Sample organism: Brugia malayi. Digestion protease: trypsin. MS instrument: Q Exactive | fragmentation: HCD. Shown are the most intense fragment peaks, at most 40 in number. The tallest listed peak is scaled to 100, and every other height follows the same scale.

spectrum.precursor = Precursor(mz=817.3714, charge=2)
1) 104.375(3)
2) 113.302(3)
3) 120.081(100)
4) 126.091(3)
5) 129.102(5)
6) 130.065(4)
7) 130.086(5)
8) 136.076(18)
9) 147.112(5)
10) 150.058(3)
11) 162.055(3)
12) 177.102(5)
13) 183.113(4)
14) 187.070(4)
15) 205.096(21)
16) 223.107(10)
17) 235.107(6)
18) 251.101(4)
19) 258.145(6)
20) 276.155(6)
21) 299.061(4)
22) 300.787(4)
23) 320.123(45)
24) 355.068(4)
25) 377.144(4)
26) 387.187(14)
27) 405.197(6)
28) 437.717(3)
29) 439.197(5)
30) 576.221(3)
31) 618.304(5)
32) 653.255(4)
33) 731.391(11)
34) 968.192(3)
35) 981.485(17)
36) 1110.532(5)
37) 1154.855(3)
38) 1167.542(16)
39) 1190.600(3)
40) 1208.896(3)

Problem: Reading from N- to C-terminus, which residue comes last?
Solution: Lysine [K].

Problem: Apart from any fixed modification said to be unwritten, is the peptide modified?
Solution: No reportable modification.

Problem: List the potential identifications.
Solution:
#1 FGDFGESYLNVEEK (firm)

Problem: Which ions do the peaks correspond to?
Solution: y1 (147.112); y2 (276.155); y3 (405.197); y5 (618.304); y6 (731.391); y8 (981.485); y9 (1110.532); y10 (1167.542); b2 (205.096); b3 (320.123); b6 (653.255); y1-H2O (129.102); y1-NH3 (130.086); y2-H2O (258.145); y3-H2O (387.187); a2 (177.102); internal-GE (187.070); internal-SY-CO (223.107); internal-SY (251.101); internal-GDFG (377.144); immonium F (120.081); immonium Y (136.076)

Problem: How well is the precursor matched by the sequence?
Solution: The calculated m/z is 817.3727, so the error is -1.5 ppm.

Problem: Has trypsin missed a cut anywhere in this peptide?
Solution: No.